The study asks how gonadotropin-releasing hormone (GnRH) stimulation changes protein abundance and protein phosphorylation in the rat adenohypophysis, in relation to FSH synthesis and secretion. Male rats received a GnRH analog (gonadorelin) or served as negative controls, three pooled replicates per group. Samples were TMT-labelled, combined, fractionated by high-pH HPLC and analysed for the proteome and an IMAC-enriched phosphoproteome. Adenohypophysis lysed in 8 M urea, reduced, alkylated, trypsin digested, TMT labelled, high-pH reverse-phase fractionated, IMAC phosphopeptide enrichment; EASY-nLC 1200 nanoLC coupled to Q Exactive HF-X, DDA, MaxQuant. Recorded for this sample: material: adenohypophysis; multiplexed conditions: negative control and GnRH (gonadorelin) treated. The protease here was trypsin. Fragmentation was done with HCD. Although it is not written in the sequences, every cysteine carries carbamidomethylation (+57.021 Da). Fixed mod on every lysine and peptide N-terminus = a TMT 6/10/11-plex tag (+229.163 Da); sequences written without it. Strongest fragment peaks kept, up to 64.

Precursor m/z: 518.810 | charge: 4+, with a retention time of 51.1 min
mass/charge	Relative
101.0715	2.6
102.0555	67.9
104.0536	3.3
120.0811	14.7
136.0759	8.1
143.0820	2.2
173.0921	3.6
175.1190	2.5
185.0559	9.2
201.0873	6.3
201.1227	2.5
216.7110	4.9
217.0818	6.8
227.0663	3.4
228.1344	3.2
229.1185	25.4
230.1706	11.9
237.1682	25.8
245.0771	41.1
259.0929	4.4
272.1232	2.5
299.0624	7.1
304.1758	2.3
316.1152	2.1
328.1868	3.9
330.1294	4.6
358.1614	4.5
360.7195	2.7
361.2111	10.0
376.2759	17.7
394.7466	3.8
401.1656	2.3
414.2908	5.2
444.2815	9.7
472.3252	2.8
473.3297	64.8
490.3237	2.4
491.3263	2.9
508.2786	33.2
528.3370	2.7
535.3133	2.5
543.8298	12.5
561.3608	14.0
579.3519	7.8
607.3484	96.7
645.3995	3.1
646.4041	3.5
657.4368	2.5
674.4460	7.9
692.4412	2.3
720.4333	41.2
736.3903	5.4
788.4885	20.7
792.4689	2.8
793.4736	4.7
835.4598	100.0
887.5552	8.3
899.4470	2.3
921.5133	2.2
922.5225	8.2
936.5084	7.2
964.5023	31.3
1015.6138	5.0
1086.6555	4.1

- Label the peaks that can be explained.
  Imm-Q 101.0715
Imm-E 102.0555
Imm-F 120.0811
tag ion 230.1706
y2^2 237.1682
internal AAE 272.1232
internal AEE 330.1294
y1 376.2759
internal AAEE 401.1656
b2 414.2908
y2 473.3297
b3 561.3608
b4 674.4460
b5 788.4885
b6 887.5552
b7 1015.6138
b8 1086.6555

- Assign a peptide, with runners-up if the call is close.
  LAFLNVQAAEEALPK
Conf.: 0.99

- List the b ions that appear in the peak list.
  b2, b3, b4, b5, b6, b7 and b8.